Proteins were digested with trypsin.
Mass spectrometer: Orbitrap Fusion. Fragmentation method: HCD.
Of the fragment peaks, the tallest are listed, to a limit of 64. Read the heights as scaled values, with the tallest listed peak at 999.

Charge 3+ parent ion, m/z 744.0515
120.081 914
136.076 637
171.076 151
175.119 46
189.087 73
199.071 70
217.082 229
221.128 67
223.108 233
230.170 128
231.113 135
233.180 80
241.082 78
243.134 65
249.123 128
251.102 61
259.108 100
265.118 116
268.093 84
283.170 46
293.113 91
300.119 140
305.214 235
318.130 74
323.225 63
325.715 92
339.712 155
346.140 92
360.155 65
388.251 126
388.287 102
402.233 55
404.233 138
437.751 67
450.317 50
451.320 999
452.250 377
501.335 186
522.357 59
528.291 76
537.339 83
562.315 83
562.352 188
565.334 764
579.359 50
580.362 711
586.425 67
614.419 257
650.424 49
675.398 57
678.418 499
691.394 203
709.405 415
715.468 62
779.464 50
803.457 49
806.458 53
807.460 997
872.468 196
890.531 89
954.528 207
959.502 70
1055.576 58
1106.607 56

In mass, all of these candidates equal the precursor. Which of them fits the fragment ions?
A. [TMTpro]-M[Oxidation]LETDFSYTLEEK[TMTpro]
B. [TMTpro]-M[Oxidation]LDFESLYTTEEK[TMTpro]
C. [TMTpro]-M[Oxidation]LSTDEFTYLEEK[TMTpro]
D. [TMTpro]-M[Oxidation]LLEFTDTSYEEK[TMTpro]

D. How many b and y ions does each candidate match? 5 for A, 5 for B, 5 for C and 11 for D.

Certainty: high
Peak identities:
| m/z | ion |
|---|---|
| 120.08 | imm F |
| 136.08 | imm Y |
| 171.08 | TS-H2O internal |
| 189.09 | TS internal |
| 199.07 | TD-H2O internal |
| 217.08 | TD internal |
| 221.13 | FT-CO internal |
| 223.11 | SY-CO internal |
| 231.11 | FT-H2O internal |
| 243.13 | LE internal |
| 249.12 | FT internal |
| 251.10 | SY internal |
| 265.12 | YE-CO internal |
| 293.11 | YE internal |
| 300.12 | TDT-H2O internal |
| 305.21 | intact tag |
| 318.13 | TDT internal |
| 451.32 | y1 |
| 452.25 | b1 |
| 501.34 | b2-CH4SO |
| 537.34 | a2 |
| 562.35 | y2-H2O |
| 565.33 | b2 |
| 580.36 | y2 |
| 614.42 | b3-CH4SO |
| 650.42 | a3 |
| 678.42 | b3 |
| 691.39 | y3-H2O |
| 709.41 | y3 |
| 779.46 | a4 |
| 807.46 | b4 |
| 872.47 | y4 |
| 890.53 | b5-CH4SO |
| 954.53 | b5 |
| 959.50 | y5 |
| 1055.58 | b6 |
| 1106.61 | b7-CH4SO |